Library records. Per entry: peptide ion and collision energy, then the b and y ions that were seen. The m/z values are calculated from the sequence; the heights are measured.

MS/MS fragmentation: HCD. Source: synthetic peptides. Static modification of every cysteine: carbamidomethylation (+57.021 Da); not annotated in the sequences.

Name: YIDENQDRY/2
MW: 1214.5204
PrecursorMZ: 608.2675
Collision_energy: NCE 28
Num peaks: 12
277.155 170 b2
338.182 60 y2
392.182 70 b3
453.209 50 y3
517.731 10 b8++
521.224 20 b4
526.736 30 y8++
581.268 50 y4
695.311 140 y5
824.353 140 y6
939.380 999 y7
1052.464 80 y8

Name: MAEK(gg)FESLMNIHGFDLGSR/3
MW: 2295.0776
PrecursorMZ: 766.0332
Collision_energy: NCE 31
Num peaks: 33
175.119 70 y1
203.085 240 b2
319.172 60 y3
332.127 110 b3
432.257 320 y4
444.720 290 y8++
501.262 70 y9++
547.283 70 y5
558.283 130 y10++
574.265 140 b4
591.270 20 b9++
623.803 180 y11++
648.292 40 b10++
680.346 140 y12++
694.352 90 y6
721.334 110 b5
723.862 430 y13++
751.373 649 y7
773.363 30 b12++
788.383 519 y14++
850.376 50 b6
861.917 999 y15++
888.432 579 y8
932.921 30 b15++
937.408 20 b7
982.986 270 y16++
1001.516 120 y9
1047.507 150 y17++
1083.026 90 y18++
1115.559 120 y10
1181.533 30 b9
1246.600 60 y11
1408.660 20 b11

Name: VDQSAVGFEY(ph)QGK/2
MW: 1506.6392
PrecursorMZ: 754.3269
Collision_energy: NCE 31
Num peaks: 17
147.113 30 y1
204.134 50 y2
215.103 80 b2
332.193 70 y3
343.161 110 b3
430.193 40 b4
501.230 130 b5
504.215 20 y8++
575.223 150 y4
600.299 40 b6
704.265 120 y5
851.333 160 y6
908.355 999 y7
1007.423 470 y8
1078.460 210 y9
1165.493 220 y10
1408.578 10 y12

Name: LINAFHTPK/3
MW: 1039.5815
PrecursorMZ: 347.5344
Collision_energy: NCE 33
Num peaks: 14
147.113 969 y1
227.175 190 b2
241.640 170 y4++
244.166 999 y2
315.174 130 y5++
341.218 40 b3
345.213 619 y3
350.692 200 y6++
407.714 100 y7++
464.256 639 y8++
482.272 340 y4
629.341 300 y5
700.378 370 y6
814.421 330 y7

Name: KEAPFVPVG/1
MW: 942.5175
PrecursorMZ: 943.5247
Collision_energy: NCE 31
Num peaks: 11
258.145 40 b2
272.160 340 y3
329.182 160 b3
371.229 70 y4
426.235 20 b4
573.303 120 b5
615.350 100 y6
672.372 999 b6
686.387 40 y7
769.424 40 b7
868.493 60 b8

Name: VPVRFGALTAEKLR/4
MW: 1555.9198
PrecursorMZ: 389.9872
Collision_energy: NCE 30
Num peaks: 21
175.119 180 y1
197.128 50 b2
208.653 70 y3++
273.174 50 y4++
288.203 220 y2
301.187 30 y8+++
308.692 270 y5++
359.216 250 y6++
415.758 70 y7++
416.298 370 y3
421.251 60 y11+++
454.273 320 y12+++
479.788 20 y9++
486.624 999 y13+++
545.341 549 y4
616.378 789 y5
631.372 80 y11++
680.907 140 y12++
717.425 629 y6
727.425 40 b7
830.509 40 y7

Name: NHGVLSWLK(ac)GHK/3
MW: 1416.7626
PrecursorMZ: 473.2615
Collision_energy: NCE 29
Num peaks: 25
147.113 110 y1
252.109 360 b2
256.153 80 y4++
284.172 130 y2
304.661 20 b6++
309.131 130 b3
312.695 150 y5++
341.193 320 y3
397.701 30 b7++
405.735 120 y6++
408.199 400 b4
449.251 120 y7++
505.793 100 y8++
511.299 999 y4
521.283 310 b5
583.838 190 y10++
608.315 360 b6
624.383 809 y5
636.336 20 b11++
652.367 50 y11++
794.394 130 b7
810.462 210 y6
897.494 180 y7
907.478 60 b8
1010.578 30 y8

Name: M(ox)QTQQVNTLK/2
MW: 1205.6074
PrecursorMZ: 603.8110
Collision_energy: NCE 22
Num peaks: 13
147.113 272 y1
260.197 182 y2
276.101 999 b2
361.245 182 y3
377.149 272 b3
475.287 545 y4
505.208 182 b4
574.356 272 y5
633.266 91 b5
702.414 272 y6
732.334 182 b6
830.473 272 y7
931.521 636 y8

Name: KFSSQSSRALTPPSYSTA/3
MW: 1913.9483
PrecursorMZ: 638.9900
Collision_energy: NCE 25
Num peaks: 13
191.103 539 y2
278.135 130 y3
546.793 90 b10++
597.317 909 b11++
645.844 80 b12++
694.370 120 b13++
722.336 180 y7
737.886 829 b14++
819.418 999 b15++
820.400 170 y16++
862.934 799 b16++
913.458 150 b17++
1193.627 110 b11